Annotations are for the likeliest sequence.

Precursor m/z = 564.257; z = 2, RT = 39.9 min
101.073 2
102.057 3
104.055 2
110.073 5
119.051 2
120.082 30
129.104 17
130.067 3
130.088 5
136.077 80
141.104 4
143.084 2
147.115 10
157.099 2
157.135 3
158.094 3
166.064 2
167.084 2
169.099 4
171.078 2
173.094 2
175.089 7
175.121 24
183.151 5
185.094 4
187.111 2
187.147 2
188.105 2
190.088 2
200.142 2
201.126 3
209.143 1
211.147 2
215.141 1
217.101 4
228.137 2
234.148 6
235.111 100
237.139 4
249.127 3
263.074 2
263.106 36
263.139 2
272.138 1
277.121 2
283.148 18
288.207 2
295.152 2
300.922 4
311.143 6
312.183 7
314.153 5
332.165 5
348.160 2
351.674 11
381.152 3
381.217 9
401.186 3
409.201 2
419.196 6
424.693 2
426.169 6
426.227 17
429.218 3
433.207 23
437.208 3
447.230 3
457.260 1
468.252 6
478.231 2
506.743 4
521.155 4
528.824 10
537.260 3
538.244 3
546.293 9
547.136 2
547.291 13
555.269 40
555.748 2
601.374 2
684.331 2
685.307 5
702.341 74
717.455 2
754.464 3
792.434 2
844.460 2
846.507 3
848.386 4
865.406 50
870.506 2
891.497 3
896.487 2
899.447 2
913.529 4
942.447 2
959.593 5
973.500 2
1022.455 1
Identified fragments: imm E (102.057), imm H (110.073), imm F (120.082), imm Y (136.077), y1-NH3 (158.094), y1 (175.121), a2 (235.111), FE-CO internal (249.127), b2 (263.106), FE internal (277.121), FY-CO internal (283.148), y2-NH3 (295.152), FY internal (311.143), y2 (312.183), y5²⁺ (351.674), y3-NH3 (409.201), y6-NH3²⁺ (424.693), b3 (426.169), y3 (426.227), y6²⁺ (433.207), y7²⁺ (506.743), y4-H2O (537.260), y4-NH3 (538.244), y4 (555.269), parent-NH3²⁺ (555.748), y5-H2O (684.331), y5-NH3 (685.307), y5 (702.341), y6-NH3 (848.386), y6 (865.406)
Peptide: DFYFENHR [almost certain, 99%]
Elemental formula: C52H66N14O15
Intensity explained: 70%
Bonds covered: 7 of 7
Neutral mass: 1126.499 Da

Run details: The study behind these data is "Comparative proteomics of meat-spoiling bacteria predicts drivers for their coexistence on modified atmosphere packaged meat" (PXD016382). The sample: material: bacterial cells; medium: meat simulation medium; time: exponential growth phase. The proteins underwent trypsin digestion. Note that the data were acquired on Q Exactive HF-X with HCD fragmentation.